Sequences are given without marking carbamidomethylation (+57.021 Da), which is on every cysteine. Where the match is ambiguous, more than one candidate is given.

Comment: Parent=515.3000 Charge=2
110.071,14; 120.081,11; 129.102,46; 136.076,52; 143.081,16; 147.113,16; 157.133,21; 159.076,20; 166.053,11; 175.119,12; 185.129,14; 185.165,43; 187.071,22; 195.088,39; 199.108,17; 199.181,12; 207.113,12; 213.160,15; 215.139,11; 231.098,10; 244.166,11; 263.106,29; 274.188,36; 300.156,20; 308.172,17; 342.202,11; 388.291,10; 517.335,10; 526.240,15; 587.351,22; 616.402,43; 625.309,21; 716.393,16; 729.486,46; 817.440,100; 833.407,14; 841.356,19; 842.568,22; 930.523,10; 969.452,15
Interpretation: VITEVVDVR
Reliability: high, 99%
Molecular formula: C45H80N12O15; Calculated mass: 1028.5866 Da; Specificity: one end was not made by the enzyme; Residues the ladder does not order: V5-D7
Identified fragments: y_1 (175.119); a_2 (185.165); b_2 (213.160); y_2 (274.188); y_5 (587.351); y_6 (716.393); y_7 (817.440); y_8 (930.523)

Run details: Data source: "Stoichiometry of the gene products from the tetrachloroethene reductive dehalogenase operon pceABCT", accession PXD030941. Digest: trypsin. Data acquired on Orbitrap Exploris 480.